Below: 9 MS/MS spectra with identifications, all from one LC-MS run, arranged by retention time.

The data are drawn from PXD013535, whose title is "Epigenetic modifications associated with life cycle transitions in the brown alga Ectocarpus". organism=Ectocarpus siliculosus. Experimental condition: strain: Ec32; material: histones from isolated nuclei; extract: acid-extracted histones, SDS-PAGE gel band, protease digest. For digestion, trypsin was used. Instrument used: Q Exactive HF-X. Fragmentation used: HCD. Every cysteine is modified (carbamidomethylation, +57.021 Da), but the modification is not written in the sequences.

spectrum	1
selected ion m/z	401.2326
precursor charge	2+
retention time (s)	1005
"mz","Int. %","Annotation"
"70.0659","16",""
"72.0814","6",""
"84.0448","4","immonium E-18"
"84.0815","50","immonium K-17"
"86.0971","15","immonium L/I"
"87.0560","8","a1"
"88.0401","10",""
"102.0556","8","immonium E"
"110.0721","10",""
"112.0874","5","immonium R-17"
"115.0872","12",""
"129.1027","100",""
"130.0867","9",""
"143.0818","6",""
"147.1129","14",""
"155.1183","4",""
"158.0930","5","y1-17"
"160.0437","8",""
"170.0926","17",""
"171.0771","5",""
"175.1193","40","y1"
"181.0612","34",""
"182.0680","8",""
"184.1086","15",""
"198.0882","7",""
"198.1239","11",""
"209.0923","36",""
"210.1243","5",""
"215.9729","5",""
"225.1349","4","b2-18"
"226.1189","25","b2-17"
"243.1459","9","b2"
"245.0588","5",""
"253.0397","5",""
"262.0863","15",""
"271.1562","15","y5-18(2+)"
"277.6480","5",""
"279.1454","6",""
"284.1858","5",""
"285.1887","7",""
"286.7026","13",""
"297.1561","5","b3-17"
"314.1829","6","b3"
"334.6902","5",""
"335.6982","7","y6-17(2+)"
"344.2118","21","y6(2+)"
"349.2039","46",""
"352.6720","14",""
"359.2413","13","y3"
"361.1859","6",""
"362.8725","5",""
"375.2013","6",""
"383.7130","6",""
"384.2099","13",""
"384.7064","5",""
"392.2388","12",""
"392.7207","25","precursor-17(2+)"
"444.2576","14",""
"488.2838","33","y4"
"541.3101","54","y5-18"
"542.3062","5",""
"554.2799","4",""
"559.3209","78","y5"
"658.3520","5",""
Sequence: NKAEAIR (98%)
Theoretical neutral mass: 800.4505 Da | Explained intensity: 44% | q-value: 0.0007

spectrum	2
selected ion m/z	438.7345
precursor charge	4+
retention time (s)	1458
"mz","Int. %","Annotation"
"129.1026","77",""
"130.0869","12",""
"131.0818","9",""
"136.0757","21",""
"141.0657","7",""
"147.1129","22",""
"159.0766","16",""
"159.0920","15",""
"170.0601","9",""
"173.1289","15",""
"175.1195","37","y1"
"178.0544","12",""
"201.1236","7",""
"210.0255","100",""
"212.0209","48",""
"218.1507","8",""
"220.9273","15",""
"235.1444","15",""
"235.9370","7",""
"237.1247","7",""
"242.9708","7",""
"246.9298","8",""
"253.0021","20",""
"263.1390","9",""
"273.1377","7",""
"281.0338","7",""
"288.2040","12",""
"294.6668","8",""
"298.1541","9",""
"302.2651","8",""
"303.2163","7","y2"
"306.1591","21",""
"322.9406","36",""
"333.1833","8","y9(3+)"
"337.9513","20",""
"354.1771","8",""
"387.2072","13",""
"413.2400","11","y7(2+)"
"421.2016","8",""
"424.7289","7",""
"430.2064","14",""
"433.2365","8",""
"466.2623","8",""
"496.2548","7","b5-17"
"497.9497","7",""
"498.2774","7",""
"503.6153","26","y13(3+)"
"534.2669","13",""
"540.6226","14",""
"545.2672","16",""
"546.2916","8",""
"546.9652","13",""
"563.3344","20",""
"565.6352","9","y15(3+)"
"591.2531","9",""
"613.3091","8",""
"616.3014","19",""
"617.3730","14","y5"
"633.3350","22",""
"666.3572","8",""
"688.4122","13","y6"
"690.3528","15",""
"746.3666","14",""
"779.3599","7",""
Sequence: GGELRIEGDHATNVKR (90%)
Theoretical neutral mass: 1750.9074 Da | Explained intensity: 13% | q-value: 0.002 | Source protein: Large ribosomal subunit protein mL49 (Esi_0000_0053, D8LAV8)

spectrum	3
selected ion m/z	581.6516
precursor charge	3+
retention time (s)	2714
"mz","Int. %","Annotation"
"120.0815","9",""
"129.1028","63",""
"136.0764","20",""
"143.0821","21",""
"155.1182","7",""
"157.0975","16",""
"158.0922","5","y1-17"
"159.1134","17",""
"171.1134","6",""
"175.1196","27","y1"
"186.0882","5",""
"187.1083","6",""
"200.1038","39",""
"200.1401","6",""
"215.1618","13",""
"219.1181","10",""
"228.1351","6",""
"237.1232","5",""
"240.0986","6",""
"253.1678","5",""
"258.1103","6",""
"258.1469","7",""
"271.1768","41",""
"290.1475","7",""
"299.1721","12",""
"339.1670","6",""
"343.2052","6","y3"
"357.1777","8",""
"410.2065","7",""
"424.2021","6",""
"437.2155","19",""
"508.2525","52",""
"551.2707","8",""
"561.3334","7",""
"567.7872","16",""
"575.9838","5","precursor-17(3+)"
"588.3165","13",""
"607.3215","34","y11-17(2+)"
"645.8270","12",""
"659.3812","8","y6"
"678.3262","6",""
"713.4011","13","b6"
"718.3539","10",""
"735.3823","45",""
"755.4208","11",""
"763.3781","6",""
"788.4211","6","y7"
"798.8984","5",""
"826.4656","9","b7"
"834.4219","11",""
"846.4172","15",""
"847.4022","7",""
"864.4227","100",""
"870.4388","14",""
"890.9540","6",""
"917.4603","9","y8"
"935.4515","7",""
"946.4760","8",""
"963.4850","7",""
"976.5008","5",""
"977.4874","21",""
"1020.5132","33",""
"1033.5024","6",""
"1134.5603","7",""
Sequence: QRLDSLIEETSKAPR (90%)
Theoretical neutral mass: 1741.9323 Da | Explained intensity: 13% | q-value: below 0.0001 | Source protein: Glycerophosphocholine acyltransferase 1 (Esi_0002_0214, D7FQ84)
Likely co-fragmented peptide: KYSQGNVSAVGVTYDGHTALTR/4 at m/z 581.80, with y5 at 561.3334, y8 at 870.4388, b9 at 935.4515, y9 at 1033.5024

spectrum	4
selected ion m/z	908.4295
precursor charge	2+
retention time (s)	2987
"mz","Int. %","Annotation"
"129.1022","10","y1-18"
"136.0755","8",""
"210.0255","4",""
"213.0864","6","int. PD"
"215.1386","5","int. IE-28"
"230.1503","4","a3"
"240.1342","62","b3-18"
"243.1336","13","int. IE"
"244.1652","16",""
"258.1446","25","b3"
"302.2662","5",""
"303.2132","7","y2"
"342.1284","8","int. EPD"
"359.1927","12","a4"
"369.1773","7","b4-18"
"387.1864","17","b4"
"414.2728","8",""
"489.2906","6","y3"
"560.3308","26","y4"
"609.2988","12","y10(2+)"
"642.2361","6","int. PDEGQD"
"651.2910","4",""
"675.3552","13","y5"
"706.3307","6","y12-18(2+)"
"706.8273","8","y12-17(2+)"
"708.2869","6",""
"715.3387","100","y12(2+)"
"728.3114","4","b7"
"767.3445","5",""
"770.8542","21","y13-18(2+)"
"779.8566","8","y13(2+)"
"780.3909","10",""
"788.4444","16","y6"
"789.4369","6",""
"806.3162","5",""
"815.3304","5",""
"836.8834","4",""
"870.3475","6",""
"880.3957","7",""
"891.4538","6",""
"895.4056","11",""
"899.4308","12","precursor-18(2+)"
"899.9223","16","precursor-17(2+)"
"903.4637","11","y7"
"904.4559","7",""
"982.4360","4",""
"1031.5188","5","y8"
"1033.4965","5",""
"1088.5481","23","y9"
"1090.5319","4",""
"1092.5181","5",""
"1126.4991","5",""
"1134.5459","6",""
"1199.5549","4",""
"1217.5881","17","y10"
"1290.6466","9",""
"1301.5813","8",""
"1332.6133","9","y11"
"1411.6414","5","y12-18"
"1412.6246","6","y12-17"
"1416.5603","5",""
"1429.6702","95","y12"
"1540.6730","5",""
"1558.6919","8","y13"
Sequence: GSIEPDEGQDLDAWRK (99%)
Theoretical neutral mass: 1814.8435 Da | Explained intensity: 77% | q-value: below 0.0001 | Source protein: Plastid lipid-associated protein/fibrillin conserved domain-containing protein (Esi_0033_0059, D7FXJ9)

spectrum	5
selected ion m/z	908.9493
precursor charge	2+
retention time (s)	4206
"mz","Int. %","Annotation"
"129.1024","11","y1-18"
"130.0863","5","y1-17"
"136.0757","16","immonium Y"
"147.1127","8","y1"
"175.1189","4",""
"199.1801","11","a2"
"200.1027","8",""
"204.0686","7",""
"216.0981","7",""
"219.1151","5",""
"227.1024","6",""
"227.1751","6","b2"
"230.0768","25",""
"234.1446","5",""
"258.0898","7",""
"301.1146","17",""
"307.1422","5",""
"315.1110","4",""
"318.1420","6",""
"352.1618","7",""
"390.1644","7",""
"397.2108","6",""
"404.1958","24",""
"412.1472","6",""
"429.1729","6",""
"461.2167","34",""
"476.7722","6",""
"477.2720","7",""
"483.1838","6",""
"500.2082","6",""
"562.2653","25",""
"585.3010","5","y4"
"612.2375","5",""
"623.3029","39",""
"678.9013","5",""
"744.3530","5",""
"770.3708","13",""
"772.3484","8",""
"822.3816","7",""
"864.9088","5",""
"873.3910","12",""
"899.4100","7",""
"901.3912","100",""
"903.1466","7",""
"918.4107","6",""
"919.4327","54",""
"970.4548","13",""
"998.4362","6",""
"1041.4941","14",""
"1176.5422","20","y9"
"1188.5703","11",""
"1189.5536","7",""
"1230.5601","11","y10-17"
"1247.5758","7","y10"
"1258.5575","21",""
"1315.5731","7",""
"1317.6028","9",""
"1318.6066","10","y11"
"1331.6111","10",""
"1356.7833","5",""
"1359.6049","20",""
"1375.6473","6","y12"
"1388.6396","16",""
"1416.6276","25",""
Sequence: LINTGAAPEYMAYQFK (90%)
Theoretical neutral mass: 1815.8866 Da | Explained intensity: 15% | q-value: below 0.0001 | Source protein: Glyceraldehyde-3-phosphate dehydrogenase (GAP, D7FSU9)

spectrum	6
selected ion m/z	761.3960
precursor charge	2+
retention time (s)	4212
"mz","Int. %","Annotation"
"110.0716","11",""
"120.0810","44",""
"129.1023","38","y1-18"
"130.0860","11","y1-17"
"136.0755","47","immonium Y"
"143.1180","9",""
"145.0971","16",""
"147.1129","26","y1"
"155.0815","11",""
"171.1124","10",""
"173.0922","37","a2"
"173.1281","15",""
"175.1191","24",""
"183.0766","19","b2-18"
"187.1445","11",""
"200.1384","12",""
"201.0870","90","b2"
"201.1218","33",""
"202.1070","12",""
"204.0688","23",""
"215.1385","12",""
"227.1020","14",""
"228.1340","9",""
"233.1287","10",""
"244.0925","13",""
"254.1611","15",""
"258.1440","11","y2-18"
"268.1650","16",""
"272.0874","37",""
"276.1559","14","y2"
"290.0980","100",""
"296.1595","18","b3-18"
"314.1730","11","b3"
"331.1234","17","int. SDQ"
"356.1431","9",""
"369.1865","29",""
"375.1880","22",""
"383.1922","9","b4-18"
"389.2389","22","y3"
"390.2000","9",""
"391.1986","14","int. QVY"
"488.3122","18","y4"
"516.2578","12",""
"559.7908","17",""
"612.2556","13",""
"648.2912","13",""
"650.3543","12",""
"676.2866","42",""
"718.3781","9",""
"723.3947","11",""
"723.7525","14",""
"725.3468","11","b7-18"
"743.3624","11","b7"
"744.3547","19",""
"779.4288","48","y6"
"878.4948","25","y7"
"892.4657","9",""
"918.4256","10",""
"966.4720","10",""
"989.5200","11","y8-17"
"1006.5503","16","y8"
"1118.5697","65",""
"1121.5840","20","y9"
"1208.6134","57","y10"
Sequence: EAISDQVYQVLEK (99%)
Theoretical neutral mass: 1520.7722 Da | Explained intensity: 44% | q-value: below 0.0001 | Source protein: Epimerase/dehydrogenase (Esi_0125_0030, D7FJ06)

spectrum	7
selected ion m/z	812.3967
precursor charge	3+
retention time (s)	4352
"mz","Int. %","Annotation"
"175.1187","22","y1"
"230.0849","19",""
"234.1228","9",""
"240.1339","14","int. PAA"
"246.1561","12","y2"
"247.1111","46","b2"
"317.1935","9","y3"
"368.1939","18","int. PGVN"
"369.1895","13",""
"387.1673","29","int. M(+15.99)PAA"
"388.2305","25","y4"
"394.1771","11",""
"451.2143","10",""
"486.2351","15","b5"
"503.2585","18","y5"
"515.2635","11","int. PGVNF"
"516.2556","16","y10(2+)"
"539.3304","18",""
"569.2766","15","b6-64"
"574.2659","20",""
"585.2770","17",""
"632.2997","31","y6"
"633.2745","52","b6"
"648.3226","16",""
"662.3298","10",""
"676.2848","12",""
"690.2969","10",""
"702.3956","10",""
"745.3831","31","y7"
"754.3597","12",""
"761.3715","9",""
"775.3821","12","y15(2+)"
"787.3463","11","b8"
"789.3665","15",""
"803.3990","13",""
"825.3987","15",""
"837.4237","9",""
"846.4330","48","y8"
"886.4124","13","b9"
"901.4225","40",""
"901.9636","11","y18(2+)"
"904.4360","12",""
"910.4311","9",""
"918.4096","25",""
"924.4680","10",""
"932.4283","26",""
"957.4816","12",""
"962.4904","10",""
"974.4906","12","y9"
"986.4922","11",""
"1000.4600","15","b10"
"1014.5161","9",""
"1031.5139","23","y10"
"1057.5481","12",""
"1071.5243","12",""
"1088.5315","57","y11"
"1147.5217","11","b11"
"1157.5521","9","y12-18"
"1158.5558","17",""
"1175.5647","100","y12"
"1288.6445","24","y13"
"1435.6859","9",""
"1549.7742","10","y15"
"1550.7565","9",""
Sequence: VM(+15.99)PAAM(+15.99)PGVNFLSGGQTLEDAAAR (99%)
Theoretical neutral mass: 2434.1621 Da | Explained intensity: 61% | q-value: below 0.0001 | Source protein: fructose-bisphosphate aldolase (FBA1, D7FPZ7)

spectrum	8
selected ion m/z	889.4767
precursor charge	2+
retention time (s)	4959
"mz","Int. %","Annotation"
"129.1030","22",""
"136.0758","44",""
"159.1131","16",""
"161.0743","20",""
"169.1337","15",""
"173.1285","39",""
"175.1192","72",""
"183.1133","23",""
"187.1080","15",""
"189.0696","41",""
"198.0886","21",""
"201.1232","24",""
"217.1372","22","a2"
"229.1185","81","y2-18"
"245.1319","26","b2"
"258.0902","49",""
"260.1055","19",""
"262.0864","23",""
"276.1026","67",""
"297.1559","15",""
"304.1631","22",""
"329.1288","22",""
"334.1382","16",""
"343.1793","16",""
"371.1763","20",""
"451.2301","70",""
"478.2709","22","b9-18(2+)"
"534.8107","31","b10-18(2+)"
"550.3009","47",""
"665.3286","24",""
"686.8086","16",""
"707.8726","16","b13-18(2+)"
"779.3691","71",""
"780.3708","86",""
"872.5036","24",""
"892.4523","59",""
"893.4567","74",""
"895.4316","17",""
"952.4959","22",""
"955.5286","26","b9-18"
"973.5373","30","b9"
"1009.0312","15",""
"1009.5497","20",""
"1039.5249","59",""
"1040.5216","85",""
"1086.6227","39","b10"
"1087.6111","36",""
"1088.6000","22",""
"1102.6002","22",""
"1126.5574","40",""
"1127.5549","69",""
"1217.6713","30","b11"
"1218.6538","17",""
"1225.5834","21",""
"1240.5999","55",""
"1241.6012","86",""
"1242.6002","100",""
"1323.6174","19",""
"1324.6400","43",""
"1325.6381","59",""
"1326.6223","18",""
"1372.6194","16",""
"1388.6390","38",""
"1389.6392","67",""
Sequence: IMLKGDTITLMQSVEV (90%)
Theoretical neutral mass: 1776.9365 Da | Explained intensity: 14% | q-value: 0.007 | Source protein: Small nuclear ribonucleoprotein E (SmE, D8LD43)
Likely co-fragmented peptide: GMSIM(+15.99)NSFINDVFER/2 at m/z 888.41, with y1 at 175.1192, b2 at 189.0696, b3 at 276.1026, y2 at 304.1631, y3 at 451.2301, y4 at 550.3009, y5 at 665.3286, y6 at 779.3691, y7 at 892.4523, y8 at 1039.5249, y9 at 1126.5574, y10 at 1240.5999

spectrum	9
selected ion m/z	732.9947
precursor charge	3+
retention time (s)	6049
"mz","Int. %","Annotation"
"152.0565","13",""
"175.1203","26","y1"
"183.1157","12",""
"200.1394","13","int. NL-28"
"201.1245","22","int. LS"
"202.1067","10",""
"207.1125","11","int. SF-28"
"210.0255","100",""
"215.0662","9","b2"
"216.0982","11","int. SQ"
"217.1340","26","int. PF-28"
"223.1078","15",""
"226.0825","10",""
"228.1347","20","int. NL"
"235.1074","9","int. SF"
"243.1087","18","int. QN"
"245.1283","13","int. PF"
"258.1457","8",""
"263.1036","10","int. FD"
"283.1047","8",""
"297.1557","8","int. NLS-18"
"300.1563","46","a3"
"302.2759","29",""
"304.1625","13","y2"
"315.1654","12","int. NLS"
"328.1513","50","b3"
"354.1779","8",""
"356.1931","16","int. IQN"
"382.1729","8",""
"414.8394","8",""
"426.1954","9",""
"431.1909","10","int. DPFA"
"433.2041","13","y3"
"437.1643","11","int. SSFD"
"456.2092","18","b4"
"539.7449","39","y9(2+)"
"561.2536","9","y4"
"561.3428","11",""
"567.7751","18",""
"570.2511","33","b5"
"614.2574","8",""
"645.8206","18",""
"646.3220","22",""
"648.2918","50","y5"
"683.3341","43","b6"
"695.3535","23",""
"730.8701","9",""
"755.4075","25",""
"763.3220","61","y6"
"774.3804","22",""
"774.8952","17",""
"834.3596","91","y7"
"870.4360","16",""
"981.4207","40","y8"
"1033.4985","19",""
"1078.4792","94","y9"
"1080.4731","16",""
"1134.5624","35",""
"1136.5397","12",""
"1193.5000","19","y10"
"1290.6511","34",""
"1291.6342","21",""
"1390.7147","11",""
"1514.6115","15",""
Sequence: (+42.01)-GDIQNLSSFDPFADSQEER (99%)
Theoretical neutral mass: 2195.9607 Da | Explained intensity: 59% | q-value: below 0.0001 | Source protein: Eukaryotic translation initiation factor 1-SUI1 (EIF1, D7G2M4)